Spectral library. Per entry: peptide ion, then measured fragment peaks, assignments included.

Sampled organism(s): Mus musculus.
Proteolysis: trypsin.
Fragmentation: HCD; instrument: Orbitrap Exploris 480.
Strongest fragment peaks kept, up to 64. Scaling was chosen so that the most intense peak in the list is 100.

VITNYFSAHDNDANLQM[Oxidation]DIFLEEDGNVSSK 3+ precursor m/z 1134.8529
234.1451;13 "y2" | 242.1533;8 | 263.0701;12 "int. M[Oxidation]D" | 321.1769;30 "y3" | 340.8075;9 | 374.1053;15 | 379.1592;9 "int. TNY" | 391.1284;16 "int. QM[Oxidation]D" | 420.2485;10 "y4" | 487.1909;10 |
504.2082;10 | 589.3009;9 | 591.3091;38 "b5" | 634.2670;9 | 706.3401;26 "y7" | 781.8500;9 "b14++" | 835.3735;40 "y8" | 838.3994;11 "b15++" | 946.4240;10 "y9-H2O" | 964.4128;54 "y9" |
965.4286;29 | 1025.4502;9 | 1033.4786;9 | 1077.5159;50 "y10" | 1224.5789;100 "y11" | 1263.5690;9 | 1337.6620;23 "y12" | 1377.6086;19 "b12" | 1391.3164;9 | 1448.6440;20 "b13" |
1452.6748;25 "y13" | 1535.6896;17 | 1545.7150;11 | 1562.7061;28 "b14" | 1647.8032;14 | 1675.7825;26 "b15" | 1677.7329;13 | 1803.8278;12 "b16" | 1804.8628;12
Estimated probability: 0.99